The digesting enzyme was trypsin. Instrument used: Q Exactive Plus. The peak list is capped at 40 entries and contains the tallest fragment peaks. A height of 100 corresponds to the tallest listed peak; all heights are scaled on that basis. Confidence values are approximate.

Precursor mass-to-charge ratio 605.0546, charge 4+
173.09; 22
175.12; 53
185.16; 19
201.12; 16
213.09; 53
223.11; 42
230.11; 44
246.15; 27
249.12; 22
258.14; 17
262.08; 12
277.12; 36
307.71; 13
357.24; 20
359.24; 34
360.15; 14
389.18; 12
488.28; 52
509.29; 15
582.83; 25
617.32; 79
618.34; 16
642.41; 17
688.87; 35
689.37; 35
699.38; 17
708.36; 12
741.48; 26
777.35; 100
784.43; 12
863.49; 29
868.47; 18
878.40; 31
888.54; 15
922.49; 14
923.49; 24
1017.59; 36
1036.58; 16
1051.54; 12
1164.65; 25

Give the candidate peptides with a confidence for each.
KRFPLVFEFPDYTC(cam)EELAR, firm

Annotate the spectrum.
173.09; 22 [none]
175.12; 53 [y1]
185.16; 19 [none]
201.12; 16 [none]
213.09; 53 [int. PD]
223.11; 42 [none]
230.11; 44 [none]
246.15; 27 [y2]
249.12; 22 [int. FE-CO]
258.14; 17 [none]
262.08; 12 [int. TC(cam)]
277.12; 36 [int. FE]
307.71; 13 [none]
357.24; 20 [none]
359.24; 34 [y3]
360.15; 14 [int. FPD]
389.18; 12 [y6++]
488.28; 52 [y4]
509.29; 15 [b8++]
582.83; 25 [b9++]
617.32; 79 [y5]
618.34; 16 [none]
642.41; 17 [none]
688.87; 35 [b11++]
689.37; 35 [b11++ iso1]
699.38; 17 [none]
708.36; 12 [none]
741.48; 26 [b6]
777.35; 100 [y6]
784.43; 12 [none]
863.49; 29 [none]
868.47; 18 [none]
878.40; 31 [y7]
888.54; 15 [b7]
922.49; 14 [none]
923.49; 24 [none]
1017.59; 36 [b8]
1036.58; 16 [none]
1051.54; 12 [none]
1164.65; 25 [b9]